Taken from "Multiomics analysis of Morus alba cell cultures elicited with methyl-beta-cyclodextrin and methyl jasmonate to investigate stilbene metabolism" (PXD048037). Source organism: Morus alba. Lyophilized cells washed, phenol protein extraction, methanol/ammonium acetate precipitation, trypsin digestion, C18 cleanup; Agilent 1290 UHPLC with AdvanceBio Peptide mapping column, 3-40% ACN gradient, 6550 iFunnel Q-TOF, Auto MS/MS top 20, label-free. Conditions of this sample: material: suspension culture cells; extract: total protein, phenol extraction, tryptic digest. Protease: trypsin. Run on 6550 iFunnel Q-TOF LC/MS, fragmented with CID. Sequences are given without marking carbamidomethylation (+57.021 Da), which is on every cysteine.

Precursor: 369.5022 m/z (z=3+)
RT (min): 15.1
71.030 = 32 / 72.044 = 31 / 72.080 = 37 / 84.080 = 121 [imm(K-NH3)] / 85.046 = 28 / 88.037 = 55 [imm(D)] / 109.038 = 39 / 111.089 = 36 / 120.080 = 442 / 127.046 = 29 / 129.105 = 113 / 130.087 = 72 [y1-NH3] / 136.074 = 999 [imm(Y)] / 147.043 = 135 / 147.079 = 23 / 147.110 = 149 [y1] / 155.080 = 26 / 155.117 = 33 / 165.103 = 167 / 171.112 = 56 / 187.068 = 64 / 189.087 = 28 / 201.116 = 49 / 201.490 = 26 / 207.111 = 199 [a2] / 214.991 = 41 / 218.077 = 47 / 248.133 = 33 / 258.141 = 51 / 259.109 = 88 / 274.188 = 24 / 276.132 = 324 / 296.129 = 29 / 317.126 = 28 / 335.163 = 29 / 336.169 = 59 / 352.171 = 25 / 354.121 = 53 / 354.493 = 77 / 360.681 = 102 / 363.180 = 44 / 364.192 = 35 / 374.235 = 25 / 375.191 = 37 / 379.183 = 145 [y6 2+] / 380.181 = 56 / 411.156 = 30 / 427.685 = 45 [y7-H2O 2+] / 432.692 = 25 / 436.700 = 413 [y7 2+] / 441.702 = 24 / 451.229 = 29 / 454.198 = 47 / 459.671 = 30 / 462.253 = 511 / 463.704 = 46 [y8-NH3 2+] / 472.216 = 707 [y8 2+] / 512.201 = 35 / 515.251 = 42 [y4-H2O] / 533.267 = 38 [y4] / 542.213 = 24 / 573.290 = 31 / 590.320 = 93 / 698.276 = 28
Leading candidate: YADSHEWAK
Match confidence: confident
Alternatives: nothing close
PTMs: none
Formula: C50H67N13O16
Calculated mass: 1105.4829 Da
Error: +1.7 ppm
Matched intensity: 46%
Backbone bonds with an ion: 5 of 8
Neutral mass: 1105.485 Da
Cleavage: one end was not made by the enzyme
Residues whose order the peaks leave open: S4-H5, E6-A8